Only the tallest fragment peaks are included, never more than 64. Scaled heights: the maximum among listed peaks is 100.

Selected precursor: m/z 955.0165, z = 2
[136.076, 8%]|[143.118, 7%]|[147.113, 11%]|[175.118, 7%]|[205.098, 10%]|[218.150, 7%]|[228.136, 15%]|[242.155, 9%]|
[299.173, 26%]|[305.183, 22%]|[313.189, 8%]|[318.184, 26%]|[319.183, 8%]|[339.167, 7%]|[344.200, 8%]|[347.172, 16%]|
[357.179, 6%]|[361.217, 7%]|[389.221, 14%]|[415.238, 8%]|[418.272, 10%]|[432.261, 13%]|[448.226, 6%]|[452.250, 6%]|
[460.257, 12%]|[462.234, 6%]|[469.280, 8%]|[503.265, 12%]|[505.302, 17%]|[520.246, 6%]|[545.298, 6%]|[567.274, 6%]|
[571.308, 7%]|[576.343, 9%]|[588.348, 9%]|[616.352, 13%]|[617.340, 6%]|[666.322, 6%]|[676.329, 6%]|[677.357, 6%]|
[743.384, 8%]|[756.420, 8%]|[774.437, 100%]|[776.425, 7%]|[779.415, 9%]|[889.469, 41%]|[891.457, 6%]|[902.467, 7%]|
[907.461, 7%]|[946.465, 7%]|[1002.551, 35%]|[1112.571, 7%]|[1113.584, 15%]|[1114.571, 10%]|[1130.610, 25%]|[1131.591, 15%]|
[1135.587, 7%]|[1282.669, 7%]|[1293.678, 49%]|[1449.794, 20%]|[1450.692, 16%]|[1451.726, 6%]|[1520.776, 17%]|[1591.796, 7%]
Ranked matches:
1. FGIAAK(+27.99)YQLDPTASISAK: high, 90%
Molecular formula: C87H137N21O27 | Precursor mass error: +10.0 ppm | Intensity explained: 64% | Bonds covered: 15 of 17 | From protein: Non-selective voltage-gated ion channel VDAC2 (VDAC2, P45880) | Location: 230-247 | Species: Homo sapiens | Neutral mass: 1908.018 Da | Order taken from the database: F1-G2, P11-T12
Matched peaks:
[136.076, 8%] = immonium Y|[143.118, 7%] = none|[147.113, 11%] = y(1)|[175.118, 7%] = none|[205.098, 10%] = b(2)|[218.150, 7%] = y(2)|[228.136, 15%] = AK(+27.99) internal|[242.155, 9%] = none|
[299.173, 26%] = AAK(+27.99) internal|[305.183, 22%] = y(3)|[313.189, 8%] = GIAA internal|[318.184, 26%] = b(3)|[319.183, 8%] = none|[339.167, 7%] = none|[344.200, 8%] = none|[347.172, 16%] = none|
[357.179, 6%] = QLD internal|[361.217, 7%] = none|[389.221, 14%] = b(4)|[415.238, 8%] = none|[418.272, 10%] = y(4)|[432.261, 13%] = a(5)|[448.226, 6%] = none|[452.250, 6%] = none|
[460.257, 12%] = b(5)|[462.234, 6%] = AAK(+27.99)Y internal|[469.280, 8%] = none|[503.265, 12%] = none|[505.302, 17%] = y(5)|[520.246, 6%] = YQLD internal|[545.298, 6%] = none|[567.274, 6%] = none|
[571.308, 7%] = none|[576.343, 9%] = y(6)|[588.348, 9%] = none|[616.352, 13%] = b(6)|[617.340, 6%] = none|[666.322, 6%] = none|[676.329, 6%] = none|[677.357, 6%] = none|
[743.384, 8%] = none|[756.420, 8%] = y(8)-H2O|[774.437, 100%] = y(8)|[776.425, 7%] = none|[779.415, 9%] = b(7)|[889.469, 41%] = y(9)|[891.457, 6%] = none|[902.467, 7%] = none|
[907.461, 7%] = b(8)|[946.465, 7%] = none|[1002.551, 35%] = y(10)|[1112.571, 7%] = none|[1113.584, 15%] = y(11)-NH3|[1114.571, 10%] = none|[1130.610, 25%] = y(11)|[1131.591, 15%] = none|
[1135.587, 7%] = b(10)|[1282.669, 7%] = none|[1293.678, 49%] = y(12)|[1449.794, 20%] = none|[1450.692, 16%] = none|[1451.726, 6%] = none|[1520.776, 17%] = none|[1591.796, 7%] = none

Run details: Sampled organism(s): Homo sapiens. FFPE sections deparaffinized (xylene, ethanol series), lysed/reduced/alkylated at 99°C, trypsin digested, C18 desalted; EASY-nLC 1200 C18 75 min gradient on Q Exactive HF-X, DDA, HCD. The digest was prepared with trypsin. Fragment ions were generated by HCD.